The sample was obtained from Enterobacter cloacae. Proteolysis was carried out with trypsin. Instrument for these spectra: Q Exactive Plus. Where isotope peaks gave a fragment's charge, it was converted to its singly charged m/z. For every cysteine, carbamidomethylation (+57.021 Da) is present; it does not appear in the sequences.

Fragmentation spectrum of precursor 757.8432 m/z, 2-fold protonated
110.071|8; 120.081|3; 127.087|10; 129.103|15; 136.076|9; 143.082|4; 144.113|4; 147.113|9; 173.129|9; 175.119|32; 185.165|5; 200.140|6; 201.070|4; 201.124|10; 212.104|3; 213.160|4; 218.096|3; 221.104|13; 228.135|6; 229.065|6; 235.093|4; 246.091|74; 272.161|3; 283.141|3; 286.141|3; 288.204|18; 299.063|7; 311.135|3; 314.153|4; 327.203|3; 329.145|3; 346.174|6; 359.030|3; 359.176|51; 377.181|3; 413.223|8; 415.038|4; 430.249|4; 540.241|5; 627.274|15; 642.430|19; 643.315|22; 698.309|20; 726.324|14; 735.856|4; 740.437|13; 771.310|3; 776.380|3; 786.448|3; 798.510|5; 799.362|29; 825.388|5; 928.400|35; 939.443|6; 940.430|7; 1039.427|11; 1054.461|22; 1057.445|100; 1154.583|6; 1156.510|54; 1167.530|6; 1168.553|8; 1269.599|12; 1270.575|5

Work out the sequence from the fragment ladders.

The neutral mass calculated from the precursor m/z 757.8432 and charge 2+ is 1513.672 Da.

We read the y series from the C-terminus, starting from water plus a proton (19.018):
y1 175.119: +156.101 = R
y3 377.181: +202.062 = tentatively A + M, or D + S, order unknown
y4 540.241: +163.060 = Y
y5 627.274: +87.033 = S
y6 698.309: +71.035 = A
y7 799.362: +101.053 = T
y8 928.400: +129.038 = E
y9 1057.445: +129.045 = E
y10 1156.510: +99.065 = V
y11 1269.599: +113.089 = L/I
Difference between MH+ and the last y ion: 245.08 = tentatively M + N, order unknown

b ladder (N-terminus first), start = proton (1.007):
b2 246.091: +245.084 = tentatively M + N, order unknown
b3 359.176: +113.085 = L/I

From these steps alone: [245.084]LVEETASY[202.062]R. Leu and Ile weigh the same, so both are written L.

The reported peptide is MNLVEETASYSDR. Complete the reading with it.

245.084 = MN (calculated 245.083)
202.062 = SD (calculated 202.059)
Whole peptide: calculated 1513.672 Da, measured 1513.672.

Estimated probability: 0.99
Ion assignments:
immonium Y: 136.076
y1+: 175.119
int LV-CO: 185.165
int NL-CO: 200.140
int LV: 213.160
a2+: 218.096
int NL: 228.135
b2-NH3+: 229.065
b2+: 246.091
int NLV: 327.203
b3+: 359.176
y3+: 377.181
y4+: 540.241
y5+: 627.274
y6+: 698.309
y7+: 799.362
y8+: 928.400
y9-H2O+: 1039.427
y9+: 1057.445
y10+: 1156.510
y11+: 1269.599